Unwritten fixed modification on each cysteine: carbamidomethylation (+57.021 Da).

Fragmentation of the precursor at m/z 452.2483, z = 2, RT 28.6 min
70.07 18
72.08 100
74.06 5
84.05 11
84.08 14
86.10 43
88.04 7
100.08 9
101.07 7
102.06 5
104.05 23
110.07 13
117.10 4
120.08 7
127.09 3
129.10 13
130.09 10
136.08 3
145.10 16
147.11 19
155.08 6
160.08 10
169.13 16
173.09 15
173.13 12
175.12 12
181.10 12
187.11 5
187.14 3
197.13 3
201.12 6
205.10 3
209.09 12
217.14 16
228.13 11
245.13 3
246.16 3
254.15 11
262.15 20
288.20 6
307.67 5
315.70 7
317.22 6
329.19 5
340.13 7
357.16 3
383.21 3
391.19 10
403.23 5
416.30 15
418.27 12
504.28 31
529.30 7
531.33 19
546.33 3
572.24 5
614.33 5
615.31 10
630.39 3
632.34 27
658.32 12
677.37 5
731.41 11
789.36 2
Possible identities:
* ATVQLESR: very high, 99%
Mods: none | Monoisotopic mass: 902.4821 Da | Bond coverage: 6 of 7 | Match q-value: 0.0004 | Species: Drosophila melanogaster | Stretches of unproven order: A1-T2
Ions assigned:
70.07 18 none
72.08 100 imm V
74.06 5 imm T
84.05 11 imm E-H2O
84.08 14 none
86.10 43 imm L/I
88.04 7 none
100.08 9 none
101.07 7 imm Q
102.06 5 imm E
104.05 23 none
110.07 13 none
117.10 4 none
120.08 7 none
127.09 3 none
129.10 13 none
130.09 10 none
136.08 3 none
145.10 16 a2
147.11 19 none
155.08 6 b2-H2O
160.08 10 none
169.13 16 none
173.09 15 b2
173.13 12 internal TV-CO
175.12 12 y1
181.10 12 none
187.11 5 none
187.14 3 none
197.13 3 none
201.12 6 internal TV
205.10 3 none
209.09 12 none
217.14 16 none
228.13 11 internal VQ
245.13 3 y2-NH3
246.16 3 none
254.15 11 b3-H2O
262.15 20 y2
288.20 6 none
307.67 5 y5-H2O(2+)
315.70 7 none
317.22 6 none
329.19 5 none
340.13 7 none
357.16 3 none
383.21 3 none
391.19 10 y3
403.23 5 none
416.30 15 none
418.27 12 none
504.28 31 y4
529.30 7 none
531.33 19 none
546.33 3 none
572.24 5 none
614.33 5 y5-H2O
615.31 10 y5-NH3
630.39 3 none
632.34 27 y5
658.32 12 none
677.37 5 none
731.41 11 y6
789.36 2 none

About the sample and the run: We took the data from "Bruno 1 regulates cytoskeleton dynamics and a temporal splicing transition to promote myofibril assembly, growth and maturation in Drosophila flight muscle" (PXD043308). The material is from Drosophila melanogaster. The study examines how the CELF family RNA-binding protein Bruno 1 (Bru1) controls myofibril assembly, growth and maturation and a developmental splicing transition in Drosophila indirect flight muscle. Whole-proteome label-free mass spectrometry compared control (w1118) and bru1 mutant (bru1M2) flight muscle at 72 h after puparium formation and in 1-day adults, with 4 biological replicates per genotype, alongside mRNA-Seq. Experimental condition: material: flight muscle. The proteins underwent trypsin digestion. The spectra come from Q Exactive HF, and fragmentation was by HCD.